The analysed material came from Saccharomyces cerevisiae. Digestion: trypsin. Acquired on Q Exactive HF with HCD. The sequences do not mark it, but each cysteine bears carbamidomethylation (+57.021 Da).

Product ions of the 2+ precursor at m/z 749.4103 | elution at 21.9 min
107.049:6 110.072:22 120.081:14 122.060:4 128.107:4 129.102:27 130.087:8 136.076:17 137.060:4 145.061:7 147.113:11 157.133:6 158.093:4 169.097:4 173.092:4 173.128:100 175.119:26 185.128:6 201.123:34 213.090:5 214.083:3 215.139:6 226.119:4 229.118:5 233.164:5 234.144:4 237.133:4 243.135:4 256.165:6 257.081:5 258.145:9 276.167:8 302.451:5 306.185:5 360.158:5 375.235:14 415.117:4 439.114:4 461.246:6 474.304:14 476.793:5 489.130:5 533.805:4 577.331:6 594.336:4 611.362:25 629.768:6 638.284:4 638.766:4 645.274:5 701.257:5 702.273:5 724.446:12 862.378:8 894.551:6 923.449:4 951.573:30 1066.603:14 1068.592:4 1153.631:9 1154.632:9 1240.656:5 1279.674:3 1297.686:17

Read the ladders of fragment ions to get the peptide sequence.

For the precursor at m/z 749.4103 in charge state 2+, the neutral mass is 1496.806 Da.

y ions: C-terminus first, starting mass water plus a proton (19.018):
y1 175.119: +156.101 = R
y2 276.167: +101.048 = T
y3 375.235: +99.068 = V
y4 474.304: +99.069 = V
y5 611.362: +137.058 = H
y6 724.446: +113.084 = L/I
y8 894.551: +170.105 = a gap that fits A + V, or G + L/I (order open)
y9 951.573: +57.022 = G
y10 1066.603: +115.030 = perhaps D
y11 1153.631: +87.028 = S
y12 1240.656: +87.025 = S
y13 1297.686: +57.030 = G
Between the last y ion and the whole peptide (MH+): 200.13 = a gap that fits L/I + S, or T + V (order open)

Series: b; read from: N-terminus; start: a proton (1.007):
b2 201.123: +200.116 = a gap that fits L/I + S, or T + V (order open)
b3 258.145: +57.022 = G

Together the steps give <gap 200.116>GSS<gap 115.030>G<gap 170.105>LHVVTR, with each open stretch written as its mass. L is written for L/I.

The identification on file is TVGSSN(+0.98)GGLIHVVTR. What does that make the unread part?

200.116 Da is TV, whose residues add up to 200.116.
115.030 Da is N(+0.98), whose residues add up to 115.027.
170.105 Da is GL, whose residues add up to 170.106.
Calculated mass 1496.795 Da; observed 1496.806 Da.

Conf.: almost certain, 99%
Identified fragments: 110.072 (immonium H), 145.061 (int. GS), 158.093 (y1-NH3), 173.128 (a2), 175.119 (y1), 201.123 (b2), 237.133 (int. HV), 258.145 (b3), 276.167 (y2), 375.235 (y3), 474.304 (y4), 533.805 (y10++), 594.336 (y5-NH3), 611.362 (y5), 724.446 (y6), 894.551 (y8), 951.573 (y9), 1066.603 (y10), 1153.631 (y11), 1154.632 (y11 iso1), 1240.656 (y12), 1279.674 (y13-H2O), 1297.686 (y13)